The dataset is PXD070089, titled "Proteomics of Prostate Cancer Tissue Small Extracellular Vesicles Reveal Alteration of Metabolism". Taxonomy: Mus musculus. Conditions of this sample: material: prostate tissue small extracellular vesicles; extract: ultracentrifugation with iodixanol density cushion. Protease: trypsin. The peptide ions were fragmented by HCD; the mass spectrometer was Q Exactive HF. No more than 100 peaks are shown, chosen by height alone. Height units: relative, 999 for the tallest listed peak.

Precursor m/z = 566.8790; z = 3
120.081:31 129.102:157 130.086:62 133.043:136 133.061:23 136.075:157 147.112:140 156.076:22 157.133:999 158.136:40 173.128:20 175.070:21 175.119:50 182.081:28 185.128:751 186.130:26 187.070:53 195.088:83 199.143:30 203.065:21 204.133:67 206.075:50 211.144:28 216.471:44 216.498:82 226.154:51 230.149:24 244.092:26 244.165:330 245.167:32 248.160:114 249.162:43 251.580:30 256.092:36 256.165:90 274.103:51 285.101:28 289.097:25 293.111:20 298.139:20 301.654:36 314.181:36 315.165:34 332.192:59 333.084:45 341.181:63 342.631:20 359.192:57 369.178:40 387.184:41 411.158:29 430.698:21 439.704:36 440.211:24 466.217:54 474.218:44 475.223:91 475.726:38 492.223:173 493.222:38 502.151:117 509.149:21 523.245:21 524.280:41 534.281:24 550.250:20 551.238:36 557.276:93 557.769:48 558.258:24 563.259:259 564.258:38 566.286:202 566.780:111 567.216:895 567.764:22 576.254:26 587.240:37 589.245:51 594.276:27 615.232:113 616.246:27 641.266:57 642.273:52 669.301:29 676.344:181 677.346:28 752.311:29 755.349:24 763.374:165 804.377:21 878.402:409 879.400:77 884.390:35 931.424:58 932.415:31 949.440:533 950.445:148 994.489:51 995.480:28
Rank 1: HM[Oxidation]C[Carbamidomethyl]GLC[Carbamidomethyl]GDYN[Deamidated]DDPK
Est. probability: 0.98
Other candidates: n/a
Mods: oxidation on M2, carbamidomethylation on C3, carbamidomethylation on C6 and deamidation on N10; Elemental formula: C67H99N19O27S3; Mass error: +1.9 ppm; Intensity explained: 18%; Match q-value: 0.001; Precursor neutral mass: 1697.615 Da
Matched peaks:
147.112: y1
244.165: y2
359.192: y3
474.218: y4
589.245: y5
752.311: y6
285.101: b2
502.151: b4
251.580: b4^2
615.232: b5
129.102: y1-H2O
130.086: y1-NH3
226.154: y2-H2O
341.181: y3-H2O
551.238: b5-CH4SO
587.240: a5
133.043: imm C(cam)
136.075: imm Y
245.167: y2 isotope